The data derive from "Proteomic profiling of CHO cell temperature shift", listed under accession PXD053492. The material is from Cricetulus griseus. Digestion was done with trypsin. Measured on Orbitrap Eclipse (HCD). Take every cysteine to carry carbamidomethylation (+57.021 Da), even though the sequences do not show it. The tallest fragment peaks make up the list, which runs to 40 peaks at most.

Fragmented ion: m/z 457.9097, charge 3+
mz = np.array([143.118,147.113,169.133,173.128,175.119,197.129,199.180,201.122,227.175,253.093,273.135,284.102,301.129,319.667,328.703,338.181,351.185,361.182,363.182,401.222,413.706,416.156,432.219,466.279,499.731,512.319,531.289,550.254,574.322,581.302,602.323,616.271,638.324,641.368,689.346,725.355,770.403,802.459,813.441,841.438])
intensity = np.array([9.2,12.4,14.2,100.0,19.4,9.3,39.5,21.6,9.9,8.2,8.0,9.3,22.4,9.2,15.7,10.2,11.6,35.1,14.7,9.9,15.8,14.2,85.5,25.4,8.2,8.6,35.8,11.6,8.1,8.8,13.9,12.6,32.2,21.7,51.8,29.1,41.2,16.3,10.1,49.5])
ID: IRELEEAVAGER (0.99)
PTMs: none
Formula: C57H98N18O21
Calculated mass: 1370.7154 Da
Intensity explained: 34%
Bond coverage: 6 of 11
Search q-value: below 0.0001
Measured neutral mass: 1370.707 Da
Residues the ladder does not order: I1-L4, G10-E11
Identified fragments:
| m/z | ion |
|---|---|
| 432.22 | y4 |
| 841.44 | b7 |
| 770.40 | b6 |
| 531.29 | y5 |
| 361.18 | y3 |
| 175.12 | y1 |
| 602.32 | y6 |
| 813.44 | a7 |
| 512.32 | b4 |
Looks chimeric with: SLYHDITGDTSGDYRK (4+, m/z 457.72): y1 147.11, b2 201.12, y3 466.28, y4 581.30, b5 616.27, y5 638.32, y6 725.36